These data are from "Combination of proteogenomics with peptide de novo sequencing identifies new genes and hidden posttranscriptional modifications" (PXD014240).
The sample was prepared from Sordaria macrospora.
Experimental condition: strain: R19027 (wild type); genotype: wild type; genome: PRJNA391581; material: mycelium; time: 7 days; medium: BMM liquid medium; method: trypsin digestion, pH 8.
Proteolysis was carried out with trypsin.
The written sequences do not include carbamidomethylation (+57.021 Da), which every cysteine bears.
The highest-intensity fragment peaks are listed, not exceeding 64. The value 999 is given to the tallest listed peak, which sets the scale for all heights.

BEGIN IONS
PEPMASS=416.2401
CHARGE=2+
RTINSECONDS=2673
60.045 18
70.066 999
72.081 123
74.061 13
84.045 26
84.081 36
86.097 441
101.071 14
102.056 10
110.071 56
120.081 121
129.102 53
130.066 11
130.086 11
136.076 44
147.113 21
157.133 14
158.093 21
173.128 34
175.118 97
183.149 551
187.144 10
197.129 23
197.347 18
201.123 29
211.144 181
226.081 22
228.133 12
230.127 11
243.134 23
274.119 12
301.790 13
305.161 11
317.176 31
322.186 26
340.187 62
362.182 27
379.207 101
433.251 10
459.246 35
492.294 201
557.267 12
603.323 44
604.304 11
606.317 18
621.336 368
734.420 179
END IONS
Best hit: PLELGFR [99%]
PTMs: none
Mass error: +0.7 ppm
Intensity explained: 83%
Cleavages seen: 6 of 6
Source protein: MSP domain-containing protein (SMACR_05523, A0A8S9A087)
Precursor neutral mass: 830.466 Da
Interpreted peaks: 70.066 [immonium P], 183.149 [a2], 86.097 [immonium L/I], 621.336 [y5], 492.294 [y4], 211.144 [b2], 734.420 [y6], 120.081 [immonium F], 379.207 [y3], 175.118 [y1], 340.187 [b3], 603.323 [y5-H2O], 362.182 [y3-NH3], 322.186 [y2], 84.045 [immonium E-H2O], 243.134 [internal-LE], 158.093 [y1-NH3], 305.161 [y2-NH3], 604.304 [y5-NH3], 102.056 [immonium E]